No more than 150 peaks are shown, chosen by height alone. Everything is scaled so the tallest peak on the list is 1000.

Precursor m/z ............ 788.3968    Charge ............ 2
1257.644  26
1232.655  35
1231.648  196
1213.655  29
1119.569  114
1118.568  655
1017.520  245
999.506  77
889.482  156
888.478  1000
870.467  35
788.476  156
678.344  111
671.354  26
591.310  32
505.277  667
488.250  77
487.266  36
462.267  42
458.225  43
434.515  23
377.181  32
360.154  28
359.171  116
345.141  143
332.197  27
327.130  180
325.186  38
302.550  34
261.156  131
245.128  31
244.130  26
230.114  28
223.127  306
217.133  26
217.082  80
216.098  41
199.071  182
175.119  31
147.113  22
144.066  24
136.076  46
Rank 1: DTQLTEPLSESISR (prob. 0.99)
PTMs: none | Chemical formula: C65H110N18O27 | Theoretical neutral mass: 1574.7788 Da | Precursor mass error: +0.2 ppm | Backbone bonds with an ion: 9 of 13 | Source protein: Phosphoglycerate mutase gpmB (KK1_017135, A0A151T6E7) | Protein's organism: Cajanus cajan | Precursor neutral mass: 1574.779 Da | Termini: one end was not made by the enzyme
Fragment matches: 888.48 [y8] | 1118.57 [y10] | 1017.52 [y9] | 1231.65 [y11] | 199.07 [b2-H2O] | 327.13 [b3-H2O] | 889.48 [y8 M+1] | 345.14 [b3] | 1119.57 [y10 M+1] | 678.34 [y6] | 217.08 [b2] | 999.51 [y9-H2O] | 458.23 [b4] | 462.27 [y4] | 870.47 [y8-H2O] | 1232.66 [y11 M+1] | 591.31 [y5] | 175.12 [y1] | 230.11 [int. TQ] | 671.35 [y12-H2O²⁺]

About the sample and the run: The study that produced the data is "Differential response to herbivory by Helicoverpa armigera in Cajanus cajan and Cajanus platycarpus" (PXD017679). Derived from Cajanus cajan. Sample details: material: leaf. The sample was digested using trypsin. Instrument: Q Exactive HF.